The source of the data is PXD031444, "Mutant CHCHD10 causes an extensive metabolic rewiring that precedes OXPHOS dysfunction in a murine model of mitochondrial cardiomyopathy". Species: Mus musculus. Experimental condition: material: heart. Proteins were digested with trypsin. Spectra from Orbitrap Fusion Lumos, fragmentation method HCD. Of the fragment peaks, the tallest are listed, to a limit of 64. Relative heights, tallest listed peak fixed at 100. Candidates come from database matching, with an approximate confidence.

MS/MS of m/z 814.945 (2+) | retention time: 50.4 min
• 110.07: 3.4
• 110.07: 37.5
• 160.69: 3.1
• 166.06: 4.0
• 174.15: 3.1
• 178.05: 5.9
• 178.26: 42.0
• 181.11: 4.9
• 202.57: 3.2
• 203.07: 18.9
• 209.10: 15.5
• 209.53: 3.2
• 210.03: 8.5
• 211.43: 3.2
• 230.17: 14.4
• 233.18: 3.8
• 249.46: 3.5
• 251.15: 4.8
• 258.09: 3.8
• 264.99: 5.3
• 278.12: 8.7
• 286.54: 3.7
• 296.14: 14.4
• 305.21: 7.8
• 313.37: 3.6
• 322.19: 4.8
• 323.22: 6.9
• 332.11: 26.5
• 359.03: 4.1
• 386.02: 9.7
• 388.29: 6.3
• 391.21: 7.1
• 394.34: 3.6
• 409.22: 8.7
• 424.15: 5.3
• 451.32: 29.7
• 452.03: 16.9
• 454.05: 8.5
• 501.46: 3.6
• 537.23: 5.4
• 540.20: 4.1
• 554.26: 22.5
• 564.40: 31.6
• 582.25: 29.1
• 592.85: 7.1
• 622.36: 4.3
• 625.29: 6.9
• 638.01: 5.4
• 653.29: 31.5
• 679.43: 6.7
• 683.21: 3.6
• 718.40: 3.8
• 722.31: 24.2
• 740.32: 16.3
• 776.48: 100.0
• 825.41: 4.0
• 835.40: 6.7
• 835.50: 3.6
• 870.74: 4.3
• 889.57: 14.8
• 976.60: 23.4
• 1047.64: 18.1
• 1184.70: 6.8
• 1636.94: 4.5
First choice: SDEIHASLPDLK[TMTpro]
Estimated confidence: 99%
Modified residues: a TMTpro tag on K12; Chemical formula: C65[13C]7H118N16[15N]2O24; Calculated mass: 1627.8742 Da; Backbone bonds with an ion: 10 of 11; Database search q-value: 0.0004; From protein: MICOS complex subunit Mic27 (Apool, Q78IK4); Position in protein: 204-215; Organism: Mus musculus; Residues whose order the peaks leave open: S1-D2
Assignments: 776.48 y4, 110.07 H immonium, 564.40 y2, 653.29 b6, 451.32 y1, 582.25 b5, 332.11 b3, 722.31 b7-H2O, 976.60 y6, 554.26 a5, 203.07 b2, 1047.64 y7, 740.32 b7, 209.10 internal HA, 889.57 y5, 296.14 internal HAS, 409.22 internal IHAS, 278.12 internal HAS-H2O, 305.21 cleaved tag, 592.85 y8 2+, 625.29 a6, 1184.70 y8, 679.43 y3, 835.40 b8-H2O, 181.11 internal HA-CO, 322.19 internal IHA, 251.15 internal IH